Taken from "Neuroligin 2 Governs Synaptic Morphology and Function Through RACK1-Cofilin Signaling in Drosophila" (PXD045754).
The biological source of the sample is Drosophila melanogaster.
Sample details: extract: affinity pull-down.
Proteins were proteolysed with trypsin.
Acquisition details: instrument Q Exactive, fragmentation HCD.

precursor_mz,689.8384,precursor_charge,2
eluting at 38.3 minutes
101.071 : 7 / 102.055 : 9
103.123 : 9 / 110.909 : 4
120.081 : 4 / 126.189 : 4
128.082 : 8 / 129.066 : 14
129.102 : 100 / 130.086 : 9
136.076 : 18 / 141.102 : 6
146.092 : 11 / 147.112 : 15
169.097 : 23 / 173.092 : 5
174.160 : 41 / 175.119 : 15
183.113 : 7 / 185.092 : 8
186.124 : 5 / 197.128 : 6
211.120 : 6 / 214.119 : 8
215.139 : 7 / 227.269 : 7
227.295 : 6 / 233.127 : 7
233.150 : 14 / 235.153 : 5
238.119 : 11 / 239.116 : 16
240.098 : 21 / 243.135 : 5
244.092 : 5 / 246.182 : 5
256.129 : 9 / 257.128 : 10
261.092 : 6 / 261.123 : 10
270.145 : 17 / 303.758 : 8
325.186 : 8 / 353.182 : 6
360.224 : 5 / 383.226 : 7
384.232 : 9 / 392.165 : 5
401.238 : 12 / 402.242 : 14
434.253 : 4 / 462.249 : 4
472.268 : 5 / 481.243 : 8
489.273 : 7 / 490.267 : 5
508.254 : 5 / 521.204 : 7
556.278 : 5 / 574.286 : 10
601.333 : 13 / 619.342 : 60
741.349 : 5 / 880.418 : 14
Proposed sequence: QQIEPYMENVK
P(correct): 0.99
Could also be: nothing close
PTMs: none | Formula: C60H95N15O20S | Mass error: +1.7 ppm | Matched intensity: 37% | Bond coverage: 6 of 10 | Precursor neutral mass: 1377.662 Da
Fragment annotation: y1 at 147.112; y2 at 246.182; y3 at 360.224; y4 at 489.273; y7 at 880.418; b2 at 257.128; y1-H2O at 129.102; y1-NH3 at 130.086; b2-H2O at 239.116; b2-NH3 at 240.098; b3-NH3 at 353.182; b4-H2O at 481.243; b6-H2O at 741.349; a1 at 101.071; int PYM at 392.165; int EPYM at 521.204; imm(E) at 102.055; imm(Y) at 136.076